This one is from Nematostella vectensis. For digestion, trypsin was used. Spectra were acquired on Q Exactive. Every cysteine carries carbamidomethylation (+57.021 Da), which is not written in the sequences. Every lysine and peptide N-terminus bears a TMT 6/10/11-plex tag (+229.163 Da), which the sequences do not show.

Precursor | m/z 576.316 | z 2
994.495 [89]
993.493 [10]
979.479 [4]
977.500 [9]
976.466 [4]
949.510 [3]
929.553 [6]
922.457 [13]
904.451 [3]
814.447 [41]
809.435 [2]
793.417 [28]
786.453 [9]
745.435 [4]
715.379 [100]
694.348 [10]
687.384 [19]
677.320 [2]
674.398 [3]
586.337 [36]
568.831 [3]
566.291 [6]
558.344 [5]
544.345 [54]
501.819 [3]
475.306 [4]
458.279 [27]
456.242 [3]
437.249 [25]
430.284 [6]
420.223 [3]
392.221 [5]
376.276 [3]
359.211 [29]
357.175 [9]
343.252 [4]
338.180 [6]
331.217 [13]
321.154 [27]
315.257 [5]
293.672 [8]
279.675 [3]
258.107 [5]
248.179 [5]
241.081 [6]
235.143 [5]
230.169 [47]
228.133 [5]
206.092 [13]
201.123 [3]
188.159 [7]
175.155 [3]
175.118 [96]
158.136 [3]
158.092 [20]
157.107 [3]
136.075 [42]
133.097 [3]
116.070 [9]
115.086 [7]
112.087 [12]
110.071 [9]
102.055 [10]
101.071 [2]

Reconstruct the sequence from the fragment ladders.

Neutral mass 1150.617 Da (precursor m/z 576.316, 2+).

y ions: C-terminus first, starting mass water plus a proton (19.018):
y1 175.118: +156.100 = R
y2 338.180: +163.062 = Y
y3 437.249: +99.069 = V
y4 566.291: +129.042 = E
y5 694.348: +128.057 = Q
y6 793.417: +99.069 = V
Intact peptide (MH+) less the final y ion: 358.21 = E with the terminal +229.16

The b ladder begins at 1.007 (a proton) and is read from the N-terminus:
b1 359.211: +358.204 = E with the terminal +229.16
b2 458.279: +99.068 = V
b3 586.337: +128.058 = Q
b4 715.379: +129.042 = E
b5 814.447: +99.068 = V
b6 977.500: +163.053 = Y
From the end of the b ladder to the whole peptide (MH+, less water): 156.11 = R

EVQEVYR, calculated mass 1150.619 Da, is the peptide that was matched.

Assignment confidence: firm, 99%
Identified fragments: {"imm(Q)": 101.071, "imm(E)": 102.055, "imm(R-17)": 112.087, "imm(Y)": 136.075, "y1-18": 157.107, "y1-17": 158.092, "y1": 175.118, "VQ internal": 228.133, "whole tag": 230.169, "QE internal": 258.107, "y2-17": 321.154, "a1": 331.217, "y2": 338.180, "VQE internal": 357.175, "b1": 359.211, "y3-17": 420.223, "a2": 430.284, "y3": 437.249, "VQEV internal": 456.242, "b2": 458.279, "a3": 558.344, "y4": 566.291, "b3": 586.337, "y5-17": 677.320, "a4": 687.384, "y5": 694.348, "b4": 715.379, "a5": 786.453, "y6": 793.417, "b5": 814.447, "a6": 949.510, "b6": 977.500}